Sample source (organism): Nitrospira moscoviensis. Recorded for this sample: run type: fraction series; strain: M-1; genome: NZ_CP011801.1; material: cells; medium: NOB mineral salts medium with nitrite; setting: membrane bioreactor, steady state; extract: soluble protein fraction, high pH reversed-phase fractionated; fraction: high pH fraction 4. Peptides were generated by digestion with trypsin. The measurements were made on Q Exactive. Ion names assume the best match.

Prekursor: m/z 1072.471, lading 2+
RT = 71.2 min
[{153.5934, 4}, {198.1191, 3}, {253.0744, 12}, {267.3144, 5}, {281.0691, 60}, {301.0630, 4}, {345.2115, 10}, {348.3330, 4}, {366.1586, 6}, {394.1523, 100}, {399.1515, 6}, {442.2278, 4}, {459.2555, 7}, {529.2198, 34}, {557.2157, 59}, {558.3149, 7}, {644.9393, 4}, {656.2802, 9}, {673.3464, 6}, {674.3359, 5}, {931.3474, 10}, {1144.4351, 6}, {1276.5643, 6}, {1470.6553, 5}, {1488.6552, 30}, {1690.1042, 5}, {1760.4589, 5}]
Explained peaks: 345.2115 = y3, 459.2555 = y4, 558.3149 = y5, 673.3464 = y6, 1276.5643 = y12, 1488.6552 = y14, 281.0691 = b2, 394.1523 = b3, 557.2157 = b4, 656.2802 = b5, 442.2278 = y4-NH3, 1470.6553 = y14-H2O, 253.0744 = a2, 366.1586 = a3, 529.2198 = a4, 399.1515 = PDAD internal
Putative peptide: C[Pyro-carbamidomethyl]HLYVPDADASQMDVNPTK
Match probability: 75%
Neutral mass: 2142.927 Da